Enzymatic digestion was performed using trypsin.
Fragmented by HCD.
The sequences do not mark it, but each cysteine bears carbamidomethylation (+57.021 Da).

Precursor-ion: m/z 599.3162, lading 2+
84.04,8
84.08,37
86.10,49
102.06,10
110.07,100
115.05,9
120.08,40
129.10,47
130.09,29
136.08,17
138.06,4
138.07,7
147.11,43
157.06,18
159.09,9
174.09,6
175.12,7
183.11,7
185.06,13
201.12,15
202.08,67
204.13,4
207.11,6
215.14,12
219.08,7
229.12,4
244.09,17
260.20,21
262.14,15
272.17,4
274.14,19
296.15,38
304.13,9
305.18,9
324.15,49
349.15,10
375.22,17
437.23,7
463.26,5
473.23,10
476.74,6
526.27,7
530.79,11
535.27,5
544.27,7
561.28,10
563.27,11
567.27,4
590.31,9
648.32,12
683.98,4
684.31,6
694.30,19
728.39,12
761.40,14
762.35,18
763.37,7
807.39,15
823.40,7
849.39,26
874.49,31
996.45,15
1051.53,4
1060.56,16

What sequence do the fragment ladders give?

The precursor's neutral mass is 1196.618 Da, given m/z 599.3162 and charge 2+.

y ions, from the C-terminus, starting at water plus a proton (19.018):
y1 147.11: +128.09 = K
y2 262.14: +115.03 = D
y3 375.22: +113.08 = L/I
y(n) 761.40: +386.18 = a gap (residues unknown)
y(n) 874.49: +113.09 = L/I
y(n) 1060.56: +186.07 = W
MH+ minus the last y ion: 137.07 = H

b-ion series, N-terminus onward, starting at 1.007 (a proton):
b2 324.15: +323.14 = possibly H + W
b3 437.23: +113.08 = L/I
b(n) 823.40: +386.17 = a gap (residues unknown)
b(n) 1051.53: +228.13 = possibly D + L/I, or E + V
Whole peptide (MH+, less water) minus the last b ion: 128.08 = K

Together the steps give HWL{386.17}LDK, with each open stretch written as its mass. L = Leu or Ile.

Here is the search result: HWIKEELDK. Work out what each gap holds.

Gap 386.17 -> KEE (386.180)
Whole peptide: calculated 1196.619 Da, measured 1196.618.

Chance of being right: 99%
Marked peaks: 84.04 = imm E-H2O | 84.08 = imm K-NH3 | 86.10 = imm L/I | 102.06 = imm E | 110.07 = imm H | 129.10 = y1-H2O | 130.09 = y1-NH3 | 147.11 = y1 | 159.09 = imm W | 201.12 = internal LD-CO | 229.12 = internal LD | 262.14 = y2 | 296.15 = a2 | 324.15 = b2 | 375.22 = y3 | 437.23 = b3 | 526.27 = b8^2 | 530.79 = y8^2 | 590.31 = p-H2O^2 | 761.40 = y6 | 823.40 = b6 | 874.49 = y7 | 1051.53 = b8 | 1060.56 = y8